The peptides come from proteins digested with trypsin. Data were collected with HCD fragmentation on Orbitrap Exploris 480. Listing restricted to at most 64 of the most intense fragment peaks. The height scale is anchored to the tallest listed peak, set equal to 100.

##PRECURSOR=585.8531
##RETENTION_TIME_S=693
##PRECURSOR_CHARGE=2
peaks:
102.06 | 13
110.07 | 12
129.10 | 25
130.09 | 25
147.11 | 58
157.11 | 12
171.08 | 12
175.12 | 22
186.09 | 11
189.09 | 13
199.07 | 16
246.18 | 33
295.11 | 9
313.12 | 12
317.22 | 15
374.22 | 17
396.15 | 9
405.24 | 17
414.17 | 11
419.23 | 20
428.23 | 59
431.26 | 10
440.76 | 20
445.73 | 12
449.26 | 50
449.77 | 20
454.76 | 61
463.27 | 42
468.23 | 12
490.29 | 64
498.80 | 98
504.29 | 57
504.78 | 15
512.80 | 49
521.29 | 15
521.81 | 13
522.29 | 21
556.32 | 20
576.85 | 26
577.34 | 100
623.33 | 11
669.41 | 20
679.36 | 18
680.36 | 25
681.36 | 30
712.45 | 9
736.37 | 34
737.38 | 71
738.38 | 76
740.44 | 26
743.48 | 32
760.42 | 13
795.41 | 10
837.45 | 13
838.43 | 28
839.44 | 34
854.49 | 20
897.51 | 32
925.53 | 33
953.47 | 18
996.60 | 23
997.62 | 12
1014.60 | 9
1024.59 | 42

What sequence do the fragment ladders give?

The precursor at m/z 585.8531 with charge 2+ has a neutral mass of 1169.692 Da.

The y-ion series, read from the C-terminus, with a start of 19.018 (water plus a proton):
y1 147.11: +128.09 = K
y2 246.18: +99.07 = V
y3 317.22: +71.04 = A
y4 431.26: +114.04 = N
y 743.48: +312.22 = a mass that would fit R + R
y 1014.60: +271.12 = a gap that fits D + R (order open)
What remains between the final y ion and the whole peptide (MH+)? 156.10 = R

b-ion series, N-terminus onward, starting at 1.007 (a proton):
b 428.23: +427.22 = an unread stretch
b 556.32: +128.09 = K
b 669.41: +113.09 = L/I
b 740.44: +71.03 = A
b 854.49: +114.05 = N
b 925.53: +71.04 = A
b 1024.59: +99.06 = V
Last b ion to whole peptide (MH+, less water): 128.10 = K

These steps get as far as R{271.12}KLANAVK, leaving the gaps open. Read L as L or I.

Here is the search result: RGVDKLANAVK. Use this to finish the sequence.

GVD accounts for the 271.12 gap (calc. 271.117).
Calculated mass 1169.688 Da; observed 1169.692 Da.

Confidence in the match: very high, 99%
Peak annotations: y1-H2O = 129.10, y1-NH3 = 130.09, y1 = 147.11, int. AN = 186.09, y2 = 246.18, y3 = 317.22, b8-NH3(2+) = 419.23, b4 = 428.23, y4 = 431.26, b9-NH3(2+) = 454.76, b9(2+) = 463.27, y10-H2O(2+) = 498.80, b10-NH3(2+) = 504.29, b10(2+) = 512.80, b5 = 556.32, parent-H2O(2+) = 576.85, parent-NH3(2+) = 577.34, b6 = 669.41, a7 = 712.45, b7 = 740.44, y7 = 743.48, b8-NH3 = 837.45, b8 = 854.49, b9 = 925.53, y10-H2O = 996.60, y10 = 1014.60, b10 = 1024.59
Probable second peptide in the scan: ESNTGGTFAQR, 2+, precursor 584.27. Ions: y1 = 175.12, y3 = 374.22, y4 = 521.29, y6 = 679.36, y7 = 736.37